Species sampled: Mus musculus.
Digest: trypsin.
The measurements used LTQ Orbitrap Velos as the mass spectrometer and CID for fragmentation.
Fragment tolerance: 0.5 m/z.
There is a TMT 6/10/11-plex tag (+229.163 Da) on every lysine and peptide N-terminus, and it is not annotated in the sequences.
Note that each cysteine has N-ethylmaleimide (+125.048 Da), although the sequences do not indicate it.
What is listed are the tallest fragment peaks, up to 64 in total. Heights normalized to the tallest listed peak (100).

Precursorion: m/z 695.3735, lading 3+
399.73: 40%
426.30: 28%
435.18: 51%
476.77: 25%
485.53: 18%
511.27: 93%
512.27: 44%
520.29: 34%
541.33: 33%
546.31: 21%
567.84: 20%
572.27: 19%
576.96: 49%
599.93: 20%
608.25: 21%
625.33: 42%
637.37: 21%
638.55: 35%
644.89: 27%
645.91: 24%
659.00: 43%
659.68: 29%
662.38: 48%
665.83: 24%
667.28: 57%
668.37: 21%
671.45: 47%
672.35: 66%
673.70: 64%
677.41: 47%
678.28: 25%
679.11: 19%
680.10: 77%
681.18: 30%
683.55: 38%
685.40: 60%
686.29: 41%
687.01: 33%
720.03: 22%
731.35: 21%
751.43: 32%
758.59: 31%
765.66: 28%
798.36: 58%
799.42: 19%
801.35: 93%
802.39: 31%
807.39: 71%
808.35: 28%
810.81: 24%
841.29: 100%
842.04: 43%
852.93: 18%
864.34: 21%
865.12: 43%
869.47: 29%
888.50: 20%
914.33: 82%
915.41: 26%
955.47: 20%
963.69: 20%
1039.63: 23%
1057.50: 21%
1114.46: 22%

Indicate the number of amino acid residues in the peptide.
Residues: 16.

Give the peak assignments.
426.30,y3
541.33,y4
572.27,b3
608.25,y10^2
672.35,y5
685.40,b4
798.36,b5
799.42,b5 iso1
801.35,y6
802.39,y6 iso1
869.47,b6
914.33,y7
915.41,y7 iso1
955.47,b15^2
1039.63,b8-H2O
1057.50,b8
1114.46,y9

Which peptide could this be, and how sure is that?
VENLLATSLLEMDHNR
Posterior probability: 99%

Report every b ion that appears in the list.
b3, b4, b5, b6, b8 and b15.

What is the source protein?
Rho GTPase-activating protein 5 (Arhgap5, P97393), residues 568 to 583.

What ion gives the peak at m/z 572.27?
Ion b3 is the peak at m/z 572.27: the first 3 residues (VEN), charge 1+.